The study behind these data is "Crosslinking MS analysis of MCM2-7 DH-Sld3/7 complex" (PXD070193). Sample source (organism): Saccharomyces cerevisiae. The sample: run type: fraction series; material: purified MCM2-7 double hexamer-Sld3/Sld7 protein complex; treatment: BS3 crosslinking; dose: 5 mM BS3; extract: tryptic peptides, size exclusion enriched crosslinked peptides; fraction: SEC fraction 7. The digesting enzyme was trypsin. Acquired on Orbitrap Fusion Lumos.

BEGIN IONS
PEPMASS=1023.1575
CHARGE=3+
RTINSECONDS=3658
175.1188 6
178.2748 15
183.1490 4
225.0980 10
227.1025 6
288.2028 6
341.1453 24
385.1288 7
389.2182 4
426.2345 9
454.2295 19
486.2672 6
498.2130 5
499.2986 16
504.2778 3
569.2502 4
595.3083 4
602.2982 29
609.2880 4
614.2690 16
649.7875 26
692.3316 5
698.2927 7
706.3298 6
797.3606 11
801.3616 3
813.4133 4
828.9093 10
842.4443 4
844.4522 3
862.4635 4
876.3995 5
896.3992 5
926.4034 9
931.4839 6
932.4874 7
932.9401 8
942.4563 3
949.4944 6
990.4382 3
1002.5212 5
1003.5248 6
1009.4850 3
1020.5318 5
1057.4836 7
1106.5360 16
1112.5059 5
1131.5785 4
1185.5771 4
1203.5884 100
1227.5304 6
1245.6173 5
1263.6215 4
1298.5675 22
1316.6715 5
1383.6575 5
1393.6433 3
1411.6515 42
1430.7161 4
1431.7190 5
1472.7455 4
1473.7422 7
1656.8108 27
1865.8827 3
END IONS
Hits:
1. SHC(+57.02)IAEVEK(+58.01)DAIPENLPPLTADFAEDK 0.75
Identified fragments:
y(11) 1203.59
b(12) 1411.65
y(11)^2 602.30
y(15) 1656.81
b(11)^2 649.79
internal PEN 341.15
b(11) 1298.57
internal IPEN 454.23
y(10) 1106.54
b(10)^2 614.27
b(7) 797.36
b(2) 225.10
y(15)^2 828.91
b(8) 926.40
b(16)^2 932.94
b(6) 698.29
b(3) 385.13
internal PE 227.10
b(12)^2 706.33
b(10) 1227.53
b(4) 498.21
y(12) 1316.67
a(12) 1383.66
b(9) 1112.51
y(8) 896.40
b(15)^2 876.40
y(13)+i 1431.72
internal PPLTAD 595.31
y(13) 1430.72
y(5) 609.29
b(5) 569.25
y(9) 1009.49
b(12)-18 1393.64